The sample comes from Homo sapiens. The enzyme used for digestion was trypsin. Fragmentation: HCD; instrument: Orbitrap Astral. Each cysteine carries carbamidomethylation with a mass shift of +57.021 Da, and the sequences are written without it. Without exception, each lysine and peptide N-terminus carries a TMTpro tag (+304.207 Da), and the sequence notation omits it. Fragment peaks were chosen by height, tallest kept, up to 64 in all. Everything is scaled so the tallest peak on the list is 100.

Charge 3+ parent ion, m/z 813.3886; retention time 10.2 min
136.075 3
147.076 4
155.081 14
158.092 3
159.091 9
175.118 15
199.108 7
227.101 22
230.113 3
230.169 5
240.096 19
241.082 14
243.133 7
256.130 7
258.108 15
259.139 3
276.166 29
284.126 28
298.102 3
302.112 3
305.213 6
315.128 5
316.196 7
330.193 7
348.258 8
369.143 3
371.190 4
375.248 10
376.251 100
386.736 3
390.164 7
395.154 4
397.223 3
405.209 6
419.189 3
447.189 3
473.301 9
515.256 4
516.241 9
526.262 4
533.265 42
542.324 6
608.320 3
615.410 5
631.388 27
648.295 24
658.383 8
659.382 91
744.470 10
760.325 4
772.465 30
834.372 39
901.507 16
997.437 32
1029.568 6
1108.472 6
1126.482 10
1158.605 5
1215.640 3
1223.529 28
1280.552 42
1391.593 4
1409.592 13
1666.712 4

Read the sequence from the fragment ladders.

Neutral mass 2437.144 Da (precursor m/z 813.3886, 3+).

Reading from the C-terminal end, the y series starts at water plus a proton (19.018):
y1 175.118: +156.100 = R
y2 276.166: +101.048 = T
y3 405.209: +129.043 = E
y4 533.265: +128.056 = Q
y5 648.295: +115.030 = D
y6 834.372: +186.077 = W
y7 997.437: +163.065 = Y
y8 1126.482: +129.045 = E
y9 1223.529: +97.047 = P
y10 1280.552: +57.023 = G
y11 1409.592: +129.040 = E
y13 1666.712: +257.120 = possibly A + W, or E + Q (order not shown)
What remains between the final y ion and the whole peptide (MH+)? 771.44 = a gap (residues unknown)

Starting from a proton (1.007), the b series reads from the N-terminus:
b1 376.251: +375.244 = A with the terminal +304.21
b2 473.301: +97.050 = P
b3 659.382: +186.081 = W
b4 772.465: +113.083 = L/I
b5 901.507: +129.042 = E
b6 1029.568: +128.061 = Q
b7 1158.605: +129.037 = E
b8 1215.640: +57.035 = G

APWIEQEGPEYWDQETR is the matched peptide, and its calculated mass is 2437.151 Da. The mass differences alone cannot distinguish L from I.

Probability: 99%
What each peak is: b1 at 376.251 | b3 at 659.382 | y10 at 1280.552 | y4 at 533.265 | y6 at 834.372 | y7 at 997.437 | b4 at 772.465 | y2 at 276.166 | y9 at 1223.529 | a3 at 631.388 | y5 at 648.295 | internal PE at 227.101 | internal EQ-H2O at 240.096 | b5 at 901.507 | y1 at 175.118 | internal EQ at 258.108 | internal GP at 155.081 | y11 at 1409.592 | a4 at 744.470 | y8 at 1126.482 | b2 at 473.301 | y4-NH3 at 516.241 | imm(W) at 159.091 | a1 at 348.258 | internal PE-CO at 199.108 | internal IE at 243.133 | internal PEY at 390.164 | y8-H2O at 1108.472 | y3 at 405.209 | b6 at 1029.568 | cleaved tag at 305.213 | b7 at 1158.605 | internal QEG at 315.128 | y11-H2O at 1391.593 | y13 at 1666.712 | y4-H2O at 515.256 | internal IEQ at 371.190 | y12-H2O^2 at 760.325 | internal PWIE at 526.262 | internal EQ-CO at 230.113 | imm(Y) at 136.075 | internal WD at 302.112 | b8 at 1215.640 | y1-NH3 at 158.092 | internal PWI at 397.223 | internal GPEY at 447.189 | y2-NH3 at 259.139